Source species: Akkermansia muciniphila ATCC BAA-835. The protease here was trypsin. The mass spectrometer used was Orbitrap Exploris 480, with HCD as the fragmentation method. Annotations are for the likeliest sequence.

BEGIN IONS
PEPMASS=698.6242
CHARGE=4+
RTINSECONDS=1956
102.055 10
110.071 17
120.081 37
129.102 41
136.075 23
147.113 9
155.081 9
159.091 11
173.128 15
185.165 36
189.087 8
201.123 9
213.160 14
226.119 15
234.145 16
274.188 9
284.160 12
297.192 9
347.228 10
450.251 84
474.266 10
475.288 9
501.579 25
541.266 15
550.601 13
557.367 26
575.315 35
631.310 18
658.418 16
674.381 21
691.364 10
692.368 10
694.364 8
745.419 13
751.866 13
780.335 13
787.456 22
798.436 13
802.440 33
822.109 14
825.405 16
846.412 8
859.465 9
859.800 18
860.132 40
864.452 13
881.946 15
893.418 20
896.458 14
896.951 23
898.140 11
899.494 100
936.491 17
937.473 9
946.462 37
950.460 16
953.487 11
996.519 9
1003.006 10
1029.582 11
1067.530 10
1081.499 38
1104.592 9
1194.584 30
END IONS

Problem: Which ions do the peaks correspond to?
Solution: 129.102 -> y1-H2O, 946.462 -> b16(2+), 120.081 -> F immonium, 557.367 -> y5, 501.579 -> b13(3+), 136.075 -> Y immonium, 787.456 -> y7, 631.310 -> b16(3+), 110.071 -> H immonium, 658.418 -> y6, 825.405 -> b14(2+), 234.145 -> y2, 881.946 -> b15(2+), 173.128 -> a2, 864.452 -> y15(2+), 550.601 -> b14(3+), 751.866 -> b13(2+), 898.140 -> y23(3+), 1029.582 -> y9, 347.228 -> y3, 102.055 -> E immonium, 1067.530 -> b18(2+), 1003.006 -> b17(2+), 147.113 -> y1, 201.123 -> b2, 694.364 -> parent-NH3(4+)

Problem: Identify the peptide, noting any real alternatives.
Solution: VTKSTRDYLDEHGFLEIETPILSK (good)

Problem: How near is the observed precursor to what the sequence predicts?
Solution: The calculated m/z is 698.6183, so the error is +8.5 ppm.

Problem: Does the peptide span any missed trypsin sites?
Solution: The count is 2, after K3 and R6.

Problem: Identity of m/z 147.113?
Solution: m/z 147.113 represents y1, namely the last residue (K), charge 1+.

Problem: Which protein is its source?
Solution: Aspartate--tRNA(Asp/Asn) ligase (aspS, B2UKU7), residues 153 to 176.